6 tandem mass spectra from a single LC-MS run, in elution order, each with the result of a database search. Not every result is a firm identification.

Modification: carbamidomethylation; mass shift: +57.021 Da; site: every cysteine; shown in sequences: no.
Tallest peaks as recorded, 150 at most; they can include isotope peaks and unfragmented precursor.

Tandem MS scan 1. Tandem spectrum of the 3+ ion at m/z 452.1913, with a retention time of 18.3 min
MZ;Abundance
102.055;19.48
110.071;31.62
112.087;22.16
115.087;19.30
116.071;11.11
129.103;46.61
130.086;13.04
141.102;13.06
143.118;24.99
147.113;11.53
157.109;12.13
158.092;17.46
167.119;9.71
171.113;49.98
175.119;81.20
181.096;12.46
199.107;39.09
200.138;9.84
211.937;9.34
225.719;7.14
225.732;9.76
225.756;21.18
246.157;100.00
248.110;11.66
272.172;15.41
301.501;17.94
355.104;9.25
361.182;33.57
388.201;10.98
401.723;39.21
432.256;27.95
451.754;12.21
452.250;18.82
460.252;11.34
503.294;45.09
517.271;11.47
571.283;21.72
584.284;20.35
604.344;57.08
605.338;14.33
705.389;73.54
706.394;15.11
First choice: unassigned

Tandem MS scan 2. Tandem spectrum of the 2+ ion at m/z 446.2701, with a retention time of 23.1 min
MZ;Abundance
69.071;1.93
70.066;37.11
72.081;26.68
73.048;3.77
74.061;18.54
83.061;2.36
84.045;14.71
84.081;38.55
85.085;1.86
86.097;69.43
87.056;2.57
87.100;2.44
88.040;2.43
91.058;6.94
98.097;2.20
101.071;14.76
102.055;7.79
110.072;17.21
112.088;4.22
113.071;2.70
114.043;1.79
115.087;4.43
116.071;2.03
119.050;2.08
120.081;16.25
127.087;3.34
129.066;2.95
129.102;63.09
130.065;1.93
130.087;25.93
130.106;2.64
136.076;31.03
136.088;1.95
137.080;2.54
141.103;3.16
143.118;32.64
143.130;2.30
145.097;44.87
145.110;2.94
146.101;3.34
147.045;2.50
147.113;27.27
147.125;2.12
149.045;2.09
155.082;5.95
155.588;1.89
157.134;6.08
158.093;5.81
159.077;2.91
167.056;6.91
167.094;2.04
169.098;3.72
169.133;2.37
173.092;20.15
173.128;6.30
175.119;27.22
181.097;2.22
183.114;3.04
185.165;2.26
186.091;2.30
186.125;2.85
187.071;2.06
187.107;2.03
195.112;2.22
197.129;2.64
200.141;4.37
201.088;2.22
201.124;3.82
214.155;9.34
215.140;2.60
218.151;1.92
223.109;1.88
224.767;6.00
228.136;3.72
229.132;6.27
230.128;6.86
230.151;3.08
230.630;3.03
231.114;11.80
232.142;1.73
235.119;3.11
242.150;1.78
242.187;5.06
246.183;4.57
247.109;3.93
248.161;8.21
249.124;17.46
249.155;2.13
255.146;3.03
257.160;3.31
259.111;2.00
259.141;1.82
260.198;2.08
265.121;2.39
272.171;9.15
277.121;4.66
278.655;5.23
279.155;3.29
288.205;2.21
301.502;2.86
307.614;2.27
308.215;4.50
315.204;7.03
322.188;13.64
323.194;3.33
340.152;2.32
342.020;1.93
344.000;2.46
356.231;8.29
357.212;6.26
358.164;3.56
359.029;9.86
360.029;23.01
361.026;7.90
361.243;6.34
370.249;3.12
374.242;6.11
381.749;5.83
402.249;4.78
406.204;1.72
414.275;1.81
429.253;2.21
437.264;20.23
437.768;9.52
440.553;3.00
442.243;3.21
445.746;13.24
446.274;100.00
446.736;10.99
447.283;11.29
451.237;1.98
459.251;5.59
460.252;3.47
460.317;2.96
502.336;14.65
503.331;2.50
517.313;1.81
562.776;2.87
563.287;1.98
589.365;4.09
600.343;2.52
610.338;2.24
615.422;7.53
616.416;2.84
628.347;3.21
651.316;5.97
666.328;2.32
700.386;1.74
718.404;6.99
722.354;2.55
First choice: EFIKQVK
Assignment confidence: high, 90%
Error: +3.5 ppm; Cleavages seen: 6 of 6; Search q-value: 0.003
Interpreted peaks:
72.081 Imm-V
84.045 Imm-E-H2O
84.081 Imm-K-NH3
85.085 Imm-K-NH3 M+1
86.097 Imm-L/I
87.100 Imm-L/I M+1
101.071 Imm-Q
102.055 a1
120.081 Imm-F
129.102 y1-H2O
130.087 y1-NH3
130.106 y1-H2O M+1
147.113 y1
246.183 y2
249.124 a2
259.111 b2-H2O
277.121 b2
308.215 y5^2
356.231 y3-H2O
357.212 y3-NH3
370.249 internal-IKQ
374.242 y3
381.749 y6^2
437.264 precursor-H2O^2
437.768 precursor-H2O^2 M+1
446.274 precursor^2
502.336 y4
517.313 internal-FIKQ
615.422 y5
628.347 b5-H2O

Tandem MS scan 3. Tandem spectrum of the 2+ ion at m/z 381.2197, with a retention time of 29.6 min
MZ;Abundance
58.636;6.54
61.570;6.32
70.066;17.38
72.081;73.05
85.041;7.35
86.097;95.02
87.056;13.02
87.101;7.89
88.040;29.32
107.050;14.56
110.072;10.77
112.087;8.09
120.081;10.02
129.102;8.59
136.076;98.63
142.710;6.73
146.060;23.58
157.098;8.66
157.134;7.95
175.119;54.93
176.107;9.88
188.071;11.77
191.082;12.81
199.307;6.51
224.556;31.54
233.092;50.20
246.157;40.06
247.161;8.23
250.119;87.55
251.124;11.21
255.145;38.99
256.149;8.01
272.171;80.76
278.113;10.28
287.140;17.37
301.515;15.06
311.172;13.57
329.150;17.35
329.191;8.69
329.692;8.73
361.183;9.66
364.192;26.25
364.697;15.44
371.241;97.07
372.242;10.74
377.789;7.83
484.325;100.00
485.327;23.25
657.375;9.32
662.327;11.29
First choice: GVAYVPR
Assignment confidence: very low, 30%
Alternatives: something else (moderate, 70%)
Interpreted peaks:
70.066 Imm-P
72.081 Imm-V
112.087 Imm-R-NH3
129.102 a2
136.076 Imm-Y
157.098 b2
175.119 y1
255.145 y2-NH3
256.149 y2-NH3 M+1
272.171 y2
371.241 y3
372.242 y3 M+1

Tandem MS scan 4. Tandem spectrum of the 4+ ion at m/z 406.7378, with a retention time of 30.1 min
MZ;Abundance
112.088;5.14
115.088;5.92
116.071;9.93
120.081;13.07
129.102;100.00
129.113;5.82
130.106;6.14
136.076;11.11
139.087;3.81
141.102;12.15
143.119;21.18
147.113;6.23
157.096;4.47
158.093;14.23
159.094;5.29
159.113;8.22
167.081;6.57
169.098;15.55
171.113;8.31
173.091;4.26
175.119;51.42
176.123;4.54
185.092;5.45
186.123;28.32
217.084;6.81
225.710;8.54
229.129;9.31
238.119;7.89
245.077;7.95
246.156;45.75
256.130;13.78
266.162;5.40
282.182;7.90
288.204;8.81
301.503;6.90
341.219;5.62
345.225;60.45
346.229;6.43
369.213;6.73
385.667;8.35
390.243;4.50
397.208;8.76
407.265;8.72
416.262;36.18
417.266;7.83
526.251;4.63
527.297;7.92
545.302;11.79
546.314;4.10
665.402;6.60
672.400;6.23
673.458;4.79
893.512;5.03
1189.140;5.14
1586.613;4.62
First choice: none found

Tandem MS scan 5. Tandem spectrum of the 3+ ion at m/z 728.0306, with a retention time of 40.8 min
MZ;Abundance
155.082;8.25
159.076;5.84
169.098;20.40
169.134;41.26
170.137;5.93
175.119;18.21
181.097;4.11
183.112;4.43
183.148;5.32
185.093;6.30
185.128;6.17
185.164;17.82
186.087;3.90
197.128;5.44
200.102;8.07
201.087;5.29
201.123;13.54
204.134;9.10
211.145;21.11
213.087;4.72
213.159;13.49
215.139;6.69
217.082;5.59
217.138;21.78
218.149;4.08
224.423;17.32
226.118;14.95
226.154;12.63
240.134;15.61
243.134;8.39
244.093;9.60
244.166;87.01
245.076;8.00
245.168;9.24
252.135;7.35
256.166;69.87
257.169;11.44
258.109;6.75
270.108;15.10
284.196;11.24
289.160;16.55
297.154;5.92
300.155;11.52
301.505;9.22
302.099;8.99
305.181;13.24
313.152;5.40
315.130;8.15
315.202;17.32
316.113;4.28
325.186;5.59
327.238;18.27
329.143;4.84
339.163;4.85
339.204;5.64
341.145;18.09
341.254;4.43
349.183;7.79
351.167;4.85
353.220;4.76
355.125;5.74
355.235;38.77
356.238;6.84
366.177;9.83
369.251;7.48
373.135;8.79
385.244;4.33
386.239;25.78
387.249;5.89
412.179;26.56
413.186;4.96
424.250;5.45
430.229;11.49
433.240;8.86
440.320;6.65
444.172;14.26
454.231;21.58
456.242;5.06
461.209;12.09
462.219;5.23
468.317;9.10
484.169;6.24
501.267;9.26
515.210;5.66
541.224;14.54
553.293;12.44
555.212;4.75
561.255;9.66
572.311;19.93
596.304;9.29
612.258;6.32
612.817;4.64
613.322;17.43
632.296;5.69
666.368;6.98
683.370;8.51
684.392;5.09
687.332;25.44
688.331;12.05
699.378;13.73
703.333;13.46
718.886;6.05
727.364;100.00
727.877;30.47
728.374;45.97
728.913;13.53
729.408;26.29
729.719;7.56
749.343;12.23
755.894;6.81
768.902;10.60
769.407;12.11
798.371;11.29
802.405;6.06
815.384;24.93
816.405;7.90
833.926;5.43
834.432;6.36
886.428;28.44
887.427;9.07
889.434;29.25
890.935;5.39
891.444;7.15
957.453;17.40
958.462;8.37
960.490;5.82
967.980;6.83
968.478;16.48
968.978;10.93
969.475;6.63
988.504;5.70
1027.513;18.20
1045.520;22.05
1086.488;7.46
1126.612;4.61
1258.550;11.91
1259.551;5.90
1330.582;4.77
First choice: no reliable match

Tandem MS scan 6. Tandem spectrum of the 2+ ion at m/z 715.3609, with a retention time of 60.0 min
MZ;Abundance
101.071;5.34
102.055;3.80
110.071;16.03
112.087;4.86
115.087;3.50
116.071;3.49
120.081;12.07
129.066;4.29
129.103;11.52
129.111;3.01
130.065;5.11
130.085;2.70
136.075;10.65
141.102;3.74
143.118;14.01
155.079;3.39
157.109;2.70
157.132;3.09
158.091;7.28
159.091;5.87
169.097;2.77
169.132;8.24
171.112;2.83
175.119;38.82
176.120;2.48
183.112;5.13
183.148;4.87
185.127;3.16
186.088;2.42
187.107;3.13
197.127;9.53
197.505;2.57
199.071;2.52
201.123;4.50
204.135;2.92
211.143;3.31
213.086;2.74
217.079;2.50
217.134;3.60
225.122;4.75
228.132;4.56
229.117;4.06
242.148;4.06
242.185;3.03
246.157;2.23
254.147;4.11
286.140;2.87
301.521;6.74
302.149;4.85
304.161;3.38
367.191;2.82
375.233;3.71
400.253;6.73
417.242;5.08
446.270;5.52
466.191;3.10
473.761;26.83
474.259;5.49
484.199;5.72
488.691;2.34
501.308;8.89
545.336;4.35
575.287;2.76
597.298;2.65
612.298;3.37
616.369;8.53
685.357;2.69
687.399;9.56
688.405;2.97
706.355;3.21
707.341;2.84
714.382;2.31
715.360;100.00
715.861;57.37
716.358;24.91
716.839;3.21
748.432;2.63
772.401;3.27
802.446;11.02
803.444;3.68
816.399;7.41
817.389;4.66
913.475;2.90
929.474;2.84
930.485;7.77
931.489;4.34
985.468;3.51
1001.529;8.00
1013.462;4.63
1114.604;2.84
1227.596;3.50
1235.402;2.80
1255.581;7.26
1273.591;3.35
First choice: [-17.0265]-QLGSDIMRELER
Assignment confidence: high, 85%
Alternatives: something else (very low, 15%)
Error: +2.9 ppm; Cleavages seen: 6 of 11; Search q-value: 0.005
Interpreted peaks:
101.071 Imm-Q
102.055 Imm-E
112.087 Imm-R-NH3
129.111 Imm-R
157.109 y1-H2O
158.091 y1-NH3
175.119 y1
197.127 a2
225.122 b2
254.147 a3
304.161 y2
417.242 y3
466.191 b5-H2O
473.761 y7^2
474.259 y7^2 M+1
484.199 b5
597.298 b6
685.357 y5-NH3
706.355 precursor-H2O^2
816.399 y6-NH3
929.474 y7-NH3
985.468 a9
1013.462 b9
1227.596 a11
1255.581 b11
Probable co-eluting peptide: KTAVPFGVTQLAQDAAVASLR (3+), giving y3 375.233, b4 400.253, y4 446.270, y5 545.336, y10 1001.529

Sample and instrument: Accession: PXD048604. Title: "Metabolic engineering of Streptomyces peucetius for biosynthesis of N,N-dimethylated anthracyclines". Derived from Streptomyces peucetius subsp. caesius. Proteolytic enzyme: trypsin. The fragmentation method was HCD, and the measurements were made on Q Exactive HF.